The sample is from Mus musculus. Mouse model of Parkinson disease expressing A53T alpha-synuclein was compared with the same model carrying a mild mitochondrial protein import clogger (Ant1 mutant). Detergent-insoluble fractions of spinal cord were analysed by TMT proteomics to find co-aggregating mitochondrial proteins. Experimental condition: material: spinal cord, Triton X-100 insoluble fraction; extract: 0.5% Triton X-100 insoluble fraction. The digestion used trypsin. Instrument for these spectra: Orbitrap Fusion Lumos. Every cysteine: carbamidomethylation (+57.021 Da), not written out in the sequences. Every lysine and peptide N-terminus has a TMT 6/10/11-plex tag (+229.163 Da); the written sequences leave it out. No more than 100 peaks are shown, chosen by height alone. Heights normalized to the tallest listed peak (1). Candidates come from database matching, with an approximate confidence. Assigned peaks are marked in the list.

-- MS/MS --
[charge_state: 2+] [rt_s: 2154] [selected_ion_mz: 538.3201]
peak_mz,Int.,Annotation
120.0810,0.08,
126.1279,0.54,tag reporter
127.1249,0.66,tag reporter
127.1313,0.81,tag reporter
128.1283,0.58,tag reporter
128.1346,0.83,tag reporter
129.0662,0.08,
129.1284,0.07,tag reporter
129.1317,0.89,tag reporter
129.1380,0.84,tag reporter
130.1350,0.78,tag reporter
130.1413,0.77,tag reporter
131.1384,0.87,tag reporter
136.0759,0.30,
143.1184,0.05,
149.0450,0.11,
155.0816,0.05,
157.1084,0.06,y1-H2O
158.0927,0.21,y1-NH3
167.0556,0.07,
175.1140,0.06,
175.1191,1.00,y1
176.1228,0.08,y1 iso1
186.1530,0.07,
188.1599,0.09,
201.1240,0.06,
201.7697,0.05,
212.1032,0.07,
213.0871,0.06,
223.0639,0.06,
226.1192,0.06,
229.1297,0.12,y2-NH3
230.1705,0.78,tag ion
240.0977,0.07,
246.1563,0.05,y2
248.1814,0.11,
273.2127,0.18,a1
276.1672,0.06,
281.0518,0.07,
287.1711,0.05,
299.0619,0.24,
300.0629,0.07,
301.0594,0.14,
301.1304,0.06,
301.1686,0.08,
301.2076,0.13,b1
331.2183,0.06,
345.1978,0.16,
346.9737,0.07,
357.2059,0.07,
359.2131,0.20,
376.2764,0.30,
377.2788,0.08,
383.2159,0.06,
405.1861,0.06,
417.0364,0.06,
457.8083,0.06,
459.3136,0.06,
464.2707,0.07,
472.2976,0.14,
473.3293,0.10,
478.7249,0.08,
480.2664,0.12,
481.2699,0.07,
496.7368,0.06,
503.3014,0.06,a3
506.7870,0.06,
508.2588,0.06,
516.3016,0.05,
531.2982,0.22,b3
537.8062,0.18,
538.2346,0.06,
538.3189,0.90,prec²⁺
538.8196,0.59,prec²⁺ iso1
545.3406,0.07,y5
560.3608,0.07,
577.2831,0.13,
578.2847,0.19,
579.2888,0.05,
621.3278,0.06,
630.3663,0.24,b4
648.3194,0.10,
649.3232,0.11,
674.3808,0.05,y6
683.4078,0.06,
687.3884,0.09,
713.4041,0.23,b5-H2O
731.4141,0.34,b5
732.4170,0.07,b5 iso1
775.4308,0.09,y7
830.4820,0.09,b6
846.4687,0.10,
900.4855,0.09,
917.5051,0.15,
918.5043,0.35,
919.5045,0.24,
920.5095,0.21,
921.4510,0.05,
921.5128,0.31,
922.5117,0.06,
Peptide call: ATEVTVAR (near certain, 99%)
Modifications: only the fixed ones
Elemental formula: C43[13C]4H83N12[15N]O15
Bond coverage: 7 of 7
Protein match: Microtubule-actin cross-linking factor 1, isoforms 1/2/3/4 (Macf1, Q9QXZ0)
Protein positions: 4523-4530
Organism: Mus musculus
Observed mass: 1074.626 Da
Residues whose order the peaks leave open: none